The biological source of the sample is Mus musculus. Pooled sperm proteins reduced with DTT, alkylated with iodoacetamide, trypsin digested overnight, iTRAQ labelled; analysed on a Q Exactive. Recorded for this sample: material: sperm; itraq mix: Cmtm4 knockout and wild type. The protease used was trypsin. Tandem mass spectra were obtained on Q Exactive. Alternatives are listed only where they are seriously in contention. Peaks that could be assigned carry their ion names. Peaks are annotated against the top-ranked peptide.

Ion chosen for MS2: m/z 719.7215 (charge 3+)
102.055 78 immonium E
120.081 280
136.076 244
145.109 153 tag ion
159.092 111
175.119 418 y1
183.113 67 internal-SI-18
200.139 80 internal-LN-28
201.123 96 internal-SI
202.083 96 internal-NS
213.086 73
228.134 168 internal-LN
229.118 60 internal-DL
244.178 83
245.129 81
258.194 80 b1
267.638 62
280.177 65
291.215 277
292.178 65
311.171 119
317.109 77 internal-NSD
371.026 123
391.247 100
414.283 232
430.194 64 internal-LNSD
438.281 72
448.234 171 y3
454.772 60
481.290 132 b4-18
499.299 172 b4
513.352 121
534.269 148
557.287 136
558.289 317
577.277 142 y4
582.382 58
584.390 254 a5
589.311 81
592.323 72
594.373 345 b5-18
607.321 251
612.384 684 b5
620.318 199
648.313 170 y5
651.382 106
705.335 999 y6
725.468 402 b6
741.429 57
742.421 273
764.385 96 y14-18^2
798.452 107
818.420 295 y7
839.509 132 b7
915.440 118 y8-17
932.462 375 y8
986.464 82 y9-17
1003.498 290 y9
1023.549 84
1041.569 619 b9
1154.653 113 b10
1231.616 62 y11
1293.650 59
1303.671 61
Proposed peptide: (itraq4)-IGPSILNSDLANLGAEC(cam)LR
Probability correct: 99%
Modifications: an iTRAQ 4-plex tag on the N-terminus and carbamidomethylation on C17 | Molecular formula: C89[13C]3H157N26[15N]O30S | Theoretical neutral mass: 2156.1381 Da | Precursor mass error: +2.1 ppm | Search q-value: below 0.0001 | Protein: Ribulose-phosphate 3-epimerase (Rpe, Q8VEE0) | Protein positions: 7-25 | Neutral mass: 2156.143 Da